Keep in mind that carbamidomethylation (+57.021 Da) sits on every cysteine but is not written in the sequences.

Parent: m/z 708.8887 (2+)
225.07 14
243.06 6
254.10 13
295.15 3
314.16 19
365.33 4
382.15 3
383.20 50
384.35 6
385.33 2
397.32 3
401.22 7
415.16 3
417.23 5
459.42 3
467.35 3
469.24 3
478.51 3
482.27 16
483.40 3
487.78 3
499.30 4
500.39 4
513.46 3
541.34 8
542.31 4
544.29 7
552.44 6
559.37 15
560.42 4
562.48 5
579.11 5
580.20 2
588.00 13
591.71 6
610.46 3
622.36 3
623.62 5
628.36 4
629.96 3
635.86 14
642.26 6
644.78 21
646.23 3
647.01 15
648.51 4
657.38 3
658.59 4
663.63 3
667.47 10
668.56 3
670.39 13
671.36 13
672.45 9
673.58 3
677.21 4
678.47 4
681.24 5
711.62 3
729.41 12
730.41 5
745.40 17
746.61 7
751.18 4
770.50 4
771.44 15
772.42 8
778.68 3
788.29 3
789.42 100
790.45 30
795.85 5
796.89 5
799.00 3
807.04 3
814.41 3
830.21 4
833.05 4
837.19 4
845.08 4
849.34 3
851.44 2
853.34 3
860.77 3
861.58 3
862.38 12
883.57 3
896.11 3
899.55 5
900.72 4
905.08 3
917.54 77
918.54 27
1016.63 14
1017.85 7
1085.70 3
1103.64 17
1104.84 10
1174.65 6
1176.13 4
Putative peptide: (+42.01)-SIASVKTPSSLRE
Estimated probability: 0.99
Runners-up: none found
PTMs: acetylation on the N-terminus
Chemical formula: C60H105N17O22
Calculated monoisotopic mass: 1415.7620 Da
Error: +0.6 ppm
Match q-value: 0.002
Taxon: Schizosaccharomyces pombe
Measured neutral mass: 1415.763 Da
Peak assignments:
789.42 → y7
917.54 → y8
383.20 → b4-18
790.45 → y7 M+1
918.54 → y8 M+1
314.16 → b3
1103.64 → y10
482.27 → b5-18
771.44 → y7-18
225.07 → b2-18
1016.63 → y9
588.00 → y11^2
670.39 → y6-18
671.36 → y6-17
729.41 → b7
401.22 → b4
243.06 → b2
384.35 → b4-18 M+1
1174.65 → y11
417.23 → y3
730.41 → b7 M+1
899.55 → y8-18
628.36 → b6
483.40 → b5-18 M+1
610.46 → b6-18

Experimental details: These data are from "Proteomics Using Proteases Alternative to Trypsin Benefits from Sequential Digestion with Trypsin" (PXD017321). The sample was taken from Schizosaccharomyces pombe OY26. Sample conditions: strain: oy26; material: whole cell lysate; extract: in-gel digest with GluC. The proteins underwent Glu-C digestion. The mass spectrometer used was LTQ Orbitrap Elite, with CID as the fragmentation method. Low-resolution MS/MS; allow 0.5 m/z on fragment masses.